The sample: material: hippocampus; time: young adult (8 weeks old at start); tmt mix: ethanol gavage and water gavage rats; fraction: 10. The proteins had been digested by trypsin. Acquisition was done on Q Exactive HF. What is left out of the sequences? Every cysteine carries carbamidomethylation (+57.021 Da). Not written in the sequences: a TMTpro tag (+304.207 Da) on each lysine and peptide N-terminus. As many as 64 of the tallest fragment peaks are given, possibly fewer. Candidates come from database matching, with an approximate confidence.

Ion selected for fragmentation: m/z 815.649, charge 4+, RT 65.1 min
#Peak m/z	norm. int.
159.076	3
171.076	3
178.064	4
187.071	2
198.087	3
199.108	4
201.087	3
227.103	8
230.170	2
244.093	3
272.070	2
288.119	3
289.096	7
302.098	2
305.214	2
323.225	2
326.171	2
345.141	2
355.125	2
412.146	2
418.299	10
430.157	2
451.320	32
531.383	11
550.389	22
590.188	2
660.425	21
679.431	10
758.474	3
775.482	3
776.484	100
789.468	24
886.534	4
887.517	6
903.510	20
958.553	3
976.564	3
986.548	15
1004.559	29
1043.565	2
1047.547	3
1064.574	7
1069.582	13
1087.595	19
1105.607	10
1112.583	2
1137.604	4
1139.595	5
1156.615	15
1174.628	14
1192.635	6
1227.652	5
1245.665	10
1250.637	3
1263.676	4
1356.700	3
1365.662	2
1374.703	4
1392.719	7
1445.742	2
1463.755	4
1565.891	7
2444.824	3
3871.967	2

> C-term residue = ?
It is lysine (K).

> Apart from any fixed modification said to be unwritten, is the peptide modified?
None to report.

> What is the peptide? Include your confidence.
ILEENTTSAEASSEQDGECQPEVK (99%)

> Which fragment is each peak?
int(SA) = 159.076; int(GE) = 187.071; int(PE-28) = 199.108; int(AE) = 201.087; int(PE) = 227.103; int(EN) = 244.093; int(SAE) = 288.119; int(CQ) = 289.096; int(DGE) = 302.098; whole tag = 305.214; int(PEV) = 326.171; int(ENT) = 345.141; b1 = 418.299; int(EQDG) = 430.157; y1 = 451.320; b2 = 531.383; y2 = 550.389; b3 = 660.425; y3 = 679.431; y4-18 = 758.474; y4 = 776.484; b4 = 789.468; y5-18 = 886.534; y5-17 = 887.517; b5 = 903.510; a6 = 976.564; b6-18 = 986.548; b6 = 1004.559; y6-17 = 1047.547; y6 = 1064.574; b7-18 = 1087.595; b7 = 1105.607; b8-18 = 1174.628; b8 = 1192.635; b9-18 = 1245.665; y8 = 1250.637; b9 = 1263.676; y9 = 1365.662; b10-18 = 1374.703; b10 = 1392.719; b11-18 = 1445.742; b11 = 1463.755

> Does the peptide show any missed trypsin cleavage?
No, none.

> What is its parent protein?
non-specific serine/threonine protein kinase (Srpk2, A0A8I6GM61), residues 465 to 488.

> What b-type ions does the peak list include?
b1, b2, b3, b4, b5, b6, b7, b8, b9, b10 and b11.